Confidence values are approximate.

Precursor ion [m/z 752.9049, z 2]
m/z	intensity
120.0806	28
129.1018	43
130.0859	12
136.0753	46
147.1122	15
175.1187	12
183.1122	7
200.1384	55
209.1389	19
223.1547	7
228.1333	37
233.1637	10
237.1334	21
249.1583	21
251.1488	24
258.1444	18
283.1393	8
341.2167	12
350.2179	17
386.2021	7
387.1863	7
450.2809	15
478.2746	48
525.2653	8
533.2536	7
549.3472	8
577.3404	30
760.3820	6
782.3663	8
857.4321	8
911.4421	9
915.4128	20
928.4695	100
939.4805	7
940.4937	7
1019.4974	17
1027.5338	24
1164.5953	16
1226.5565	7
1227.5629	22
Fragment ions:
147.1122  y1
533.2536  y4
760.3820  y6
928.4695  y8
1027.5338  y9
1164.5953  y10
228.1333  b2
341.2167  b3
478.2746  b4
577.3404  b5
129.1018  y1-H2O
130.0859  y1-NH3
258.1444  y2-H2O
386.2021  y3-H2O
387.1863  y3-NH3
911.4421  y8-NH3
200.1384  a2
450.2809  a4
549.3472  a5
209.1389  internal HV-CO
223.1547  internal LH-CO
237.1334  internal HV
251.1488  internal LH
283.1393  internal PAN
350.2179  internal LHV
525.2653  internal PANLE
Top candidate: NILHVPANLEQEK (prob. 99%)
PTMs: none; Molecular formula: C66H109N19O21; Error: -6.2 ppm; Matched intensity: 72%; Backbone bonds with an ion: 7 of 12; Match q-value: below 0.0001; From protein: Protein timeless homolog (Timeless, Q9R1X4); Taxon: Mus musculus; Measured neutral mass: 1503.795 Da; Stretches of unproven order: N1-I2, P6-A7, N8-L9, E10-E12

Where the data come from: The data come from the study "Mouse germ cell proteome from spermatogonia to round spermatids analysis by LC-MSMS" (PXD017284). The sample was prepared from Mus musculus. Recorded for this sample: material: male germ cells; fraction: fraction 1. Cleaved with trypsin. Instrument: Q Exactive HF; fragmentation: HCD.